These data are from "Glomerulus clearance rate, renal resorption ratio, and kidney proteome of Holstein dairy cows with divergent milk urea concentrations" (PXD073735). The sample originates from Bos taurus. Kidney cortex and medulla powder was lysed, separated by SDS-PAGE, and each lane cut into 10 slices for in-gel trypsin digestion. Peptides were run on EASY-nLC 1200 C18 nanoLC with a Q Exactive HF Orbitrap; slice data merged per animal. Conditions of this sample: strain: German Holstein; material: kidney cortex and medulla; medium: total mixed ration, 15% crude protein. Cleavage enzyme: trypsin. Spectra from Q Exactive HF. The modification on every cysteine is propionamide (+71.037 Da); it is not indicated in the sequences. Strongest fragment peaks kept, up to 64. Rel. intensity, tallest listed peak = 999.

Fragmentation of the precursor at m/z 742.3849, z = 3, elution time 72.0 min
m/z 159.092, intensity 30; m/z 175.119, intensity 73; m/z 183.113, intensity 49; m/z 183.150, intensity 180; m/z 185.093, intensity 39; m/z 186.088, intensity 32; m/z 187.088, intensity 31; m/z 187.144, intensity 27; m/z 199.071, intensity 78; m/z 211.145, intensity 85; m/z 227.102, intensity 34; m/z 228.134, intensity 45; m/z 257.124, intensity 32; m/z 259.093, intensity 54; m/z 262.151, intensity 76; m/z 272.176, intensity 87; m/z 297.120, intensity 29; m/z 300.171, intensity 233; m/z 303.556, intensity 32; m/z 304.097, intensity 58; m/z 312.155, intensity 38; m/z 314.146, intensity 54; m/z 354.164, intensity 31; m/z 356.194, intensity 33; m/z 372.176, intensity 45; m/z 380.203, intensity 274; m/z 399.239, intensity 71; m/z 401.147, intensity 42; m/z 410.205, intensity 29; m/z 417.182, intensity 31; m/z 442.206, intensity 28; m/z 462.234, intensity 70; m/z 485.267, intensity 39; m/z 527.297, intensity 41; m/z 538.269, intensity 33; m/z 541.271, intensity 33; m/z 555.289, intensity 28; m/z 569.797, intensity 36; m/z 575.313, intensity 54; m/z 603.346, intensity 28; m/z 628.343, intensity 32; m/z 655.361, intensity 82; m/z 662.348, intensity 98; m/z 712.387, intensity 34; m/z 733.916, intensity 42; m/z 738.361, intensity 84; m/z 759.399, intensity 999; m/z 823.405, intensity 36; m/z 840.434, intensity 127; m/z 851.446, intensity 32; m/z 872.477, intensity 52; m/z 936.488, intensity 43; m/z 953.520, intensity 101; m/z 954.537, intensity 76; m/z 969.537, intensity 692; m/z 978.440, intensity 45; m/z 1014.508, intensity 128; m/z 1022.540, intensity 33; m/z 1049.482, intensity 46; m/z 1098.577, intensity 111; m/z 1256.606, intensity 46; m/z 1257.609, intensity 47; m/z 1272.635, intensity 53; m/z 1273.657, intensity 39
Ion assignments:
ion	m/z
y1	175.119
y2	262.151
y4	462.234
y5	575.313
y6	662.348
y7	759.399
y7 2+	380.203
y8	872.477
y9	969.537
y9 2+	485.267
y10	1098.577
y11	1272.635
b2	300.171
b3	399.239
b4	527.297
b5	655.361
b7	840.434
b8	953.520
b10	1256.606
b7-NH3	823.405
b8-NH3	936.488
a2	272.176
int. PL-CO	183.150
int. PS	185.093
int. QG	186.088
int. PL	211.145
int. EP	227.102
int. VQ	228.134
int. QQ	257.124
int. CE	304.097
int. QQG	314.146
int. VQQ	356.194
int. CEP	401.147
int. LCE	417.182
int. QQGQ	442.206
imm W	159.092
b10 isotope	1257.609
Top hit: LWVQQGQLCEPLPSLAESR
Certainty: 99%
PTMs: only the fixed ones; Mass error: +0.8 ppm; Matched intensity: 78%; Cleavages seen: 15 of 18; Stretches of unproven order: L1-W2, G6-Q7, A16-E17